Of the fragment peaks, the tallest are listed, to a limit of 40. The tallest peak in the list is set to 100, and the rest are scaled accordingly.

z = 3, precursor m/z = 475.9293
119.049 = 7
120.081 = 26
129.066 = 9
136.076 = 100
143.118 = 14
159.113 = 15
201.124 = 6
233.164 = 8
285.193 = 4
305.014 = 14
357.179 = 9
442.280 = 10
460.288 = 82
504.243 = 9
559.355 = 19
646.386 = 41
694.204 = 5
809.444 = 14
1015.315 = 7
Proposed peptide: IGADFLYSVGTLR[Methyl] [0.85]
Formula: C66H104N16O19
Monoisotopic mass: 1424.7664 Da
Intensity explained: 85%
Cleavages seen: 6 of 12
Protein match: Elongation factor G (fusA, P80868)
Protein positions: 140-152
Observed mass: 1424.766 Da
Residues the ladder does not order: I1-D4, G10-R13
Assignments:
136.076  Y immonium
460.288  y4
646.386  y6
120.081  F immonium
559.355  y5
809.444  y7
143.118  a2
442.280  y4-H2O
129.066  int(GA)
504.243  b5
357.179  b4
285.193  y2-NH3

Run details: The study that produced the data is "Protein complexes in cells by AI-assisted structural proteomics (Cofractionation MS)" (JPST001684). Taxon: Bacillus subtilis subsp. subtilis str. 168. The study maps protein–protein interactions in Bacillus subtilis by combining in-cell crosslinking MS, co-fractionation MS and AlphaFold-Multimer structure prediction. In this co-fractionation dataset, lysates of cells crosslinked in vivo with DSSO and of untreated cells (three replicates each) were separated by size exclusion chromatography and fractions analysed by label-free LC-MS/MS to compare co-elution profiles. Conditions of this sample: strain: 168. The enzyme used for digestion was trypsin. The spectra were recorded on Q Exactive.